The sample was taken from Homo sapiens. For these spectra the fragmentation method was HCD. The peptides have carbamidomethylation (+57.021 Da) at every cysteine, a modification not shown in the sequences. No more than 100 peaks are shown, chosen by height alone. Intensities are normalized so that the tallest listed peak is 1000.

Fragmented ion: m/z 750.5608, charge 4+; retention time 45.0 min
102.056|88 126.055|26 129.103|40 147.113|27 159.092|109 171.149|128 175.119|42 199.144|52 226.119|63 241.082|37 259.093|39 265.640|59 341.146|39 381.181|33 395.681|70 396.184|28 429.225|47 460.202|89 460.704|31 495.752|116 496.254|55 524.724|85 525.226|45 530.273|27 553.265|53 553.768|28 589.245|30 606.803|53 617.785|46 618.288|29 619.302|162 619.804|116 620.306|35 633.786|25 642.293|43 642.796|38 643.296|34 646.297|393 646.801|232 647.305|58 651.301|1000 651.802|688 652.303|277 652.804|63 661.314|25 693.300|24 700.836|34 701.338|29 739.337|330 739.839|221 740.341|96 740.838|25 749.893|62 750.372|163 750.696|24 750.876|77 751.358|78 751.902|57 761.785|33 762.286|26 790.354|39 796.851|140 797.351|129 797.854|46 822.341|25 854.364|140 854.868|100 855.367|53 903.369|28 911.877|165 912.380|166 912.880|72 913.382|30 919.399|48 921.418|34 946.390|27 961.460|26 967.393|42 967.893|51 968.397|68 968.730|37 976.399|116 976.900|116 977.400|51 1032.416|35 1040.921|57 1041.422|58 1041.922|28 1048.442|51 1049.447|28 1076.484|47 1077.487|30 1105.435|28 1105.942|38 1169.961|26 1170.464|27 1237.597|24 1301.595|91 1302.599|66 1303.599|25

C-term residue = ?
It is arginine (R).

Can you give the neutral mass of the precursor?
The calculation (m/z − 1.00728) × 4 returns 2998.214 Da.

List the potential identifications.
  PPPHTMEEEEDDDWGEDTTEEAQRR - 99%

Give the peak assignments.
y1 +R 175.119
y8²⁺ 495.752
y9²⁺ +D 553.265
y10²⁺ +E 617.785
y11²⁺ +G 646.297
y12²⁺ +W 739.337
y13²⁺ +D 796.851
y14²⁺ +D 854.364
y15²⁺ +D 911.877
y16²⁺ +E 976.399
y17²⁺ +E 1040.921
y18²⁺ +E 1105.435
y19²⁺ +E 1169.961
y22³⁺ +HTM 903.369
b4 429.225
b5 +T 530.273
b5²⁺ 265.640
b6 +M 661.314
b7 +E 790.354
b7²⁺ 395.681
b8 +E 919.399
b8²⁺ 460.202
b9 +E 1048.442
b9²⁺ 524.724
b10²⁺ +E 589.245
b13²⁺ +DDD 761.785
y16-H2O²⁺ 967.393
y17-NH3²⁺ 1032.416
internal-EE-H2O 241.082
internal-EE 259.093
internal-PPHTME 693.300
immonium E 102.056
immonium W 159.092
b7²⁺ iso1 396.184
b8²⁺ iso1 460.704
y8²⁺ iso1 496.254
b9²⁺ iso1 525.226
y9²⁺ iso1 553.768
y10²⁺ iso1 618.288
y11²⁺ iso1 646.801
y11²⁺ iso2 647.305
y12²⁺ iso1 739.839
y12²⁺ iso2 740.341
y12²⁺ iso3 740.838
b13²⁺ iso1 762.286
y13²⁺ iso1 797.351
y13²⁺ iso2 797.854
y14²⁺ iso1 854.868
y14²⁺ iso2 855.367
y15²⁺ iso1 912.380
y15²⁺ iso2 912.880
y15²⁺ iso3 913.382
y16-H2O²⁺ iso1 967.893
y16-H2O²⁺ iso2 968.397
y16²⁺ iso1 976.900
y16²⁺ iso2 977.400
y17²⁺ iso1 1041.422
y17²⁺ iso2 1041.922
b9 iso1 1049.447
y18²⁺ iso1 1105.942
y19²⁺ iso1 1170.464

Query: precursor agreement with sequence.
The calculated m/z equals 750.5613; accordingly, the error equals -0.6 ppm.